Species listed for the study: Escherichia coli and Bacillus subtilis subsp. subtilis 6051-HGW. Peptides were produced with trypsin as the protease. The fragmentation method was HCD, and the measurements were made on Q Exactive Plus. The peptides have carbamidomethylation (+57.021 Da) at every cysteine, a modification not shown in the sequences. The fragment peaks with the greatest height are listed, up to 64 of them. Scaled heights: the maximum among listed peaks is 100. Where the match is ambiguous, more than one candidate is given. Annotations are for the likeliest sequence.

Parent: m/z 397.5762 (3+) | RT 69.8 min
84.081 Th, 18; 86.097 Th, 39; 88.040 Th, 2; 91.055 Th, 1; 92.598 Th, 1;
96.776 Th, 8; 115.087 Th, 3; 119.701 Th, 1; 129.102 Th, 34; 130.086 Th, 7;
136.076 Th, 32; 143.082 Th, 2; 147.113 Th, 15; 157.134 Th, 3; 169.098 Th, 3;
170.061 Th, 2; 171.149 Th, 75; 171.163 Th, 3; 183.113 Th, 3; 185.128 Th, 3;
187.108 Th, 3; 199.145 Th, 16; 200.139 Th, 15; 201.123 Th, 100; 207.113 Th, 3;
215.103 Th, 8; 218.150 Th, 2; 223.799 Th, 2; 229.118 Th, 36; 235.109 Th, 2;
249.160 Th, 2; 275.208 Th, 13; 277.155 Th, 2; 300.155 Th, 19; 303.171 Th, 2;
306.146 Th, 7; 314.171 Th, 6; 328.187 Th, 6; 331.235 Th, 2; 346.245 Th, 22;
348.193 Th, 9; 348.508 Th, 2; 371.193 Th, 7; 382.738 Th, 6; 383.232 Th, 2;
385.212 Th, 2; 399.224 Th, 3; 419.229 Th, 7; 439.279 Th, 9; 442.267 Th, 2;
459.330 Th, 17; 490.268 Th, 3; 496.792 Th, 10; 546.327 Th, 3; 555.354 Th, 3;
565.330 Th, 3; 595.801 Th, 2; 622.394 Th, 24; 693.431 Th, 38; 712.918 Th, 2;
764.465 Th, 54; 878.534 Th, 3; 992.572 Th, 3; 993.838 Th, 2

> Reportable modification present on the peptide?
Nope.

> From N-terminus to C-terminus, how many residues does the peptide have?
Peptide length = 11 residues.

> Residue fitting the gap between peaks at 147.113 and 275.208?
Observed difference: 128.095. Matching residue: lysine (K). Residue mass: 128.095.

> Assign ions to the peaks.
- imm. K-17, 84.081
- imm. L/I, 86.097
- imm. D, 88.040
- int(AA-28), 115.087
- y1-18, 129.102
- y1-17, 130.086
- imm. Y, 136.076
- int(AA), 143.082
- y1, 147.113
- int(LA-28), 157.134
- a2, 171.149
- int(LA), 185.128
- int(VD-28), 187.108
- b2, 199.145
- int(AK), 200.139
- int(DL-28), 201.123
- int(AY-28), 207.113
- int(VD), 215.103
- int(DL), 229.118
- int(AY), 235.109
- int(YI-28), 249.160
- y2, 275.208
- int(YI), 277.155
- int(DLA), 300.155
- int(AAY), 306.146
- b3, 314.171
- int(VDL), 328.187
- y3, 346.245
- int(AYI), 348.193
- int(DLAA), 371.193
- y7(2+), 382.738
- int(VDLA), 399.224
- int(LAAY), 419.229
- y8(2+), 439.279
- y4, 459.330
- y9(2+), 496.792
- y10(2+), 546.327
- y5, 622.394
- y6, 693.431
- y7, 764.465
- y9, 992.572

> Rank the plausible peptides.
VVDLAAYIAKK
How sure: firm
Close rivals: none close

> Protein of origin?
Glyceraldehyde-3-phosphate dehydrogenase 1 (gapA, P09124, Bacillus subtilis), residues 323 to 333.

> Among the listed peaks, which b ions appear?
b2 and b3.